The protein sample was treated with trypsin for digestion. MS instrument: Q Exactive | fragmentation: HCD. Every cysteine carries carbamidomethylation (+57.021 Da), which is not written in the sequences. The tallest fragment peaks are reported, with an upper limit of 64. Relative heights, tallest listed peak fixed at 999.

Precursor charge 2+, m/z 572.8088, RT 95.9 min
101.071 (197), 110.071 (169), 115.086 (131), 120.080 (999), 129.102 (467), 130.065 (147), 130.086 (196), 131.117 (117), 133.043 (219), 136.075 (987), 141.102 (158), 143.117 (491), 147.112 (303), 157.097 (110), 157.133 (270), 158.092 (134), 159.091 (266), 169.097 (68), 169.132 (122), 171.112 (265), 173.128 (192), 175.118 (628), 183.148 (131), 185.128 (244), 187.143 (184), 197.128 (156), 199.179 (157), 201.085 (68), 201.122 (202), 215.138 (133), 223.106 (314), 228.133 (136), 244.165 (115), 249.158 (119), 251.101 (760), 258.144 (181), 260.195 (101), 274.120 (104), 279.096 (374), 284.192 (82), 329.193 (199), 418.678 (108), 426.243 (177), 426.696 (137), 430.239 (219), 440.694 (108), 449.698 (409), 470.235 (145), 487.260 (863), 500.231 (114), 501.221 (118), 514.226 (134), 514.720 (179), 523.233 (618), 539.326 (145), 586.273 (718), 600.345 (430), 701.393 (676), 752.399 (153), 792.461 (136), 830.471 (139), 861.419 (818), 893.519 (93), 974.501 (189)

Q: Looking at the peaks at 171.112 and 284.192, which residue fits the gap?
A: For a gap of 113.080, the match is leucine or isoleucine (L/I), with residue mass 113.084.

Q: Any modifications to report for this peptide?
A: No, none to report.

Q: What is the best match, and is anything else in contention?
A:
* GIICTIGPASR (confidence 99%)

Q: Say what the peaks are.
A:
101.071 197 unknown
110.071 169 unknown
115.086 131 unknown
120.080 999 unknown
129.102 467 unknown
130.065 147 unknown
130.086 196 unknown
131.117 117 unknown
133.043 219 immonium C(cam)
136.075 987 unknown
141.102 158 unknown
143.117 491 a2
147.112 303 unknown
157.097 110 unknown
157.133 270 unknown
158.092 134 y1-17
159.091 266 unknown
169.097 68 unknown
169.132 122 unknown
171.112 265 b2
173.128 192 unknown
175.118 628 y1
183.148 131 unknown
185.128 244 unknown
187.143 184 unknown
197.128 156 unknown
199.179 157 unknown
201.085 68 unknown
201.122 202 unknown
215.138 133 unknown
223.106 314 unknown
228.133 136 unknown
244.165 115 unknown
249.158 119 unknown
251.101 760 unknown
258.144 181 unknown
260.195 101 unknown
274.120 104 unknown
279.096 374 unknown
284.192 82 b3
329.193 199 unknown
418.678 108 unknown
426.243 177 unknown
426.696 137 unknown
430.239 219 y4
440.694 108 unknown
449.698 409 unknown
470.235 145 y5-17
487.260 863 y5
500.231 114 unknown
501.221 118 unknown
514.226 134 unknown
514.720 179 unknown
523.233 618 unknown
539.326 145 unknown
586.273 718 unknown
600.345 430 y6
701.393 676 y7
752.399 153 unknown
792.461 136 unknown
830.471 139 unknown
861.419 818 y8
893.519 93 unknown
974.501 189 y9